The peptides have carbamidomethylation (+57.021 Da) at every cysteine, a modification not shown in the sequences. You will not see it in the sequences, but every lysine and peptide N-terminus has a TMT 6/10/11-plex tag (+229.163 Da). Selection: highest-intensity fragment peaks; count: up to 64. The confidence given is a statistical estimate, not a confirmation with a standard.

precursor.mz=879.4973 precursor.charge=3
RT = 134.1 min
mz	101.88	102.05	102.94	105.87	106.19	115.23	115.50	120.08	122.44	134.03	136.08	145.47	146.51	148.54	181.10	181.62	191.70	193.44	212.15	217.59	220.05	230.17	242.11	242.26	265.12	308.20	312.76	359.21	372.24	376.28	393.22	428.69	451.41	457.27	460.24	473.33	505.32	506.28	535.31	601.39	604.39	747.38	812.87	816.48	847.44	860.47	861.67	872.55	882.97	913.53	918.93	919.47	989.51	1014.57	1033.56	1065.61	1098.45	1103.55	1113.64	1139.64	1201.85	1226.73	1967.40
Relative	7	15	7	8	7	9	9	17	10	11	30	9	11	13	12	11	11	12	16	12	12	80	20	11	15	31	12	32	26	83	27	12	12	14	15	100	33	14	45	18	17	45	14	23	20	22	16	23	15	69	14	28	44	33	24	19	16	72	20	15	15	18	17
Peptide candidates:
#1 AAYPDLENPPLIVTPSQQPK, firm, 99%
PTMs: only the fixed ones; Molecular formula: C115[13C]8H196N26[15N]2O35; Monoisotopic mass: 2635.4627 Da; Error: +2.8 ppm; Cleavages seen: 14 of 19; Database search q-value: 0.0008; From protein: Arginine--tRNA ligase, cytoplasmic (WWC1, A0ABI7YVE8); Taxon: Felis catus; Precursor neutral mass: 2635.470 Da; Order taken from the database: A1-A2, P4-D5, P9-L11, S16-Q17
Annotated peaks:
- y1, 376.28
- y2, 473.33
- y3, 601.39
- y5, 816.48
- y6, 913.53
- y6²⁺, 457.27
- y7, 1014.57
- y8, 1113.64
- y9, 1226.73
- b2, 372.24
- b3, 535.31
- b5, 747.38
- b6, 860.47
- b7, 989.51
- b8, 1103.55
- PPL internal, 308.20
- Imm-E, 102.05
- Imm-Y, 136.08
- whole tag, 230.17

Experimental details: The sample was taken from Felis catus. The sample: material: kidney cortex. Digested with trypsin. Instrument of acquisition: Orbitrap Fusion Lumos.